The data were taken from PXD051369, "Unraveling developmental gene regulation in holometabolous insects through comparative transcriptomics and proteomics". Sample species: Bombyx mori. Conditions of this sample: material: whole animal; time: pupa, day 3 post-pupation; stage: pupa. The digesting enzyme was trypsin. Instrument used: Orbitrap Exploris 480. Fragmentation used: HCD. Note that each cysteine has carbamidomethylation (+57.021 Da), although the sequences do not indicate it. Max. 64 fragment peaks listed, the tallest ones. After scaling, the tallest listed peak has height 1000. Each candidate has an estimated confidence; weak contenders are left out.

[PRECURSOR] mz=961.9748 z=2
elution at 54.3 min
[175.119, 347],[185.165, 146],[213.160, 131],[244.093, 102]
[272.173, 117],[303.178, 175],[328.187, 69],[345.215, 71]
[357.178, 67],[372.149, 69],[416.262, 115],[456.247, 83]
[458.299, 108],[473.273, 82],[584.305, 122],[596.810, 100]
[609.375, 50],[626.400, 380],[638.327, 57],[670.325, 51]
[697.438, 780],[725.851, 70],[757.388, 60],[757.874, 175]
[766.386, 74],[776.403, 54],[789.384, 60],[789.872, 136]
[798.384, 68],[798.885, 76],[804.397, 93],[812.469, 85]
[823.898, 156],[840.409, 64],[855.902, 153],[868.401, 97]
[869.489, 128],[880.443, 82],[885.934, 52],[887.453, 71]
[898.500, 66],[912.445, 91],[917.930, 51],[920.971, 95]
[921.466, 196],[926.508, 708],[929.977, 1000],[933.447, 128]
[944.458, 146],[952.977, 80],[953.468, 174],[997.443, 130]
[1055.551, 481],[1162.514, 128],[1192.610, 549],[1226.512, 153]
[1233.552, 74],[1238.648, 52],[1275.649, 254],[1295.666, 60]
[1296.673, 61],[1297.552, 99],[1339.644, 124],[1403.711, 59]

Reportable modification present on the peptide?
Yes. What should be reported: oxidation on M6.

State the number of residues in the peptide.
It contains 17 residues.

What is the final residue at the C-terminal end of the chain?
R, arginine.

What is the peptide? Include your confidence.
VLDQQM(ox)HEGGDAPLLQR
Reliability: 0.99

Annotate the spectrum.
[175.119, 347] [y1],[185.165, 146] [a2],[213.160, 131] [b2],[244.093, 102] [internal-DQ]
[272.173, 117] [?],[303.178, 175] [y2],[328.187, 69] [b3],[345.215, 71] [?]
[357.178, 67] [internal-LDQ],[372.149, 69] [internal-DQQ],[416.262, 115] [y3],[456.247, 83] [b4]
[458.299, 108] [?],[473.273, 82] [?],[584.305, 122] [b5],[596.810, 100] [y11++]
[609.375, 50] [y5-NH3],[626.400, 380] [y5],[638.327, 57] [y12-CH4SO++],[670.325, 51] [y12++]
[697.438, 780] [y6],[725.851, 70] [?],[757.388, 60] [?],[757.874, 175] [?]
[766.386, 74] [y14-CH4SO++],[776.403, 54] [?],[789.384, 60] [y14-H2O++],[789.872, 136] [y14-NH3++]
[798.384, 68] [y14++],[798.885, 76] [y14++ M+1],[804.397, 93] [b7-CH4SO],[812.469, 85] [y7]
[823.898, 156] [y15-CH4SO++],[840.409, 64] [a7],[855.902, 153] [y15++],[868.401, 97] [b7]
[869.489, 128] [y8],[880.443, 82] [y16-CH4SO++],[885.934, 52] [?],[887.453, 71] [?]
[898.500, 66] [?],[912.445, 91] [y16++],[917.930, 51] [?],[920.971, 95] [?]
[921.466, 196] [?],[926.508, 708] [y9],[929.977, 1000] [p-CH4SO++],[933.447, 128] [b8-CH4SO]
[944.458, 146] [?],[952.977, 80] [p-H2O++],[953.468, 174] [p-NH3++],[997.443, 130] [b8]
[1055.551, 481] [y10],[1162.514, 128] [b11-CH4SO],[1192.610, 549] [y11],[1226.512, 153] [b11]
[1233.552, 74] [b12-CH4SO],[1238.648, 52] [?],[1275.649, 254] [y12-CH4SO],[1295.666, 60] [?]
[1296.673, 61] [?],[1297.552, 99] [b12],[1339.644, 124] [y12],[1403.711, 59] [y13-CH4SO]

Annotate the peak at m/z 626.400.
m/z 626.400 = y5; the last 5 residues (PLLQR), charge 1+.

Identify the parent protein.
Class II aldolase/adducin N-terminal domain-containing protein (A0A8R2RAS1), residues 61 to 77; it is shared, with other genes numbering 13.

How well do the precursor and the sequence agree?
The calculated m/z is 961.9731, so the error is +1.8 ppm.